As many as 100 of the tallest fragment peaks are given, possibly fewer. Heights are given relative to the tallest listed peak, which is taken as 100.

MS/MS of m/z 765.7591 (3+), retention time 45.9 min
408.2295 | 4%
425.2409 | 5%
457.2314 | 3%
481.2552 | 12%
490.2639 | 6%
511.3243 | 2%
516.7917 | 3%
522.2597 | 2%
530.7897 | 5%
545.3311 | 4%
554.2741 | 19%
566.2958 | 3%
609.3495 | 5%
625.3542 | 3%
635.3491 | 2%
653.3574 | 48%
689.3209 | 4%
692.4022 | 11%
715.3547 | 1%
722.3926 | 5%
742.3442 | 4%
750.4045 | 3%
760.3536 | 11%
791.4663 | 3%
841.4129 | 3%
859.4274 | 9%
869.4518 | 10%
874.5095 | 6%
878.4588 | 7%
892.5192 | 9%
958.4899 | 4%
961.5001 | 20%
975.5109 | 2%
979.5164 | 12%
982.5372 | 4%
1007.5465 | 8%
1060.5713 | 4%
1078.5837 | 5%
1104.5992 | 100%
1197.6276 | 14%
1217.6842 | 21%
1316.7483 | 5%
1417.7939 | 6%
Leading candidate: PVDIEVPQTVLPDTVFEAVVK [firm, 99%]
Mods: none; Molecular formula: C106H171N23O33; Explained intensity: 71%; Cleavages seen: 12 of 20; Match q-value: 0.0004; Measured neutral mass: 2294.255 Da
Annotated peaks: 545.3311 y5 | 692.4022 y6 | 791.4663 y7 | 892.5192 y8 | 1007.5465 y9 | 1104.5992 y10 | 1217.6842 y11 | 609.3495 y11++ | 1316.7483 y12 | 1417.7939 y13 | 425.2409 b4 | 653.3574 b6 | 750.4045 b7 | 878.4588 b8 | 979.5164 b9 | 1078.5837 b10 | 874.5095 y8-H2O | 635.3491 b6-H2O | 961.5001 b9-H2O | 1060.5713 b10-H2O | 625.3542 a6 | 457.2314 int(VDIE) | 689.3209 int(PDTVFE)

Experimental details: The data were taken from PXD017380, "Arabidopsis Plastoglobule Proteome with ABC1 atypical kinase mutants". Sample species: Arabidopsis thaliana. Sample conditions: strain: Col-0; time: 2.5 weeks growth; medium: soil, 16 hour photoperiod. The proteins were cleaved with trypsin. The data come from Q Exactive.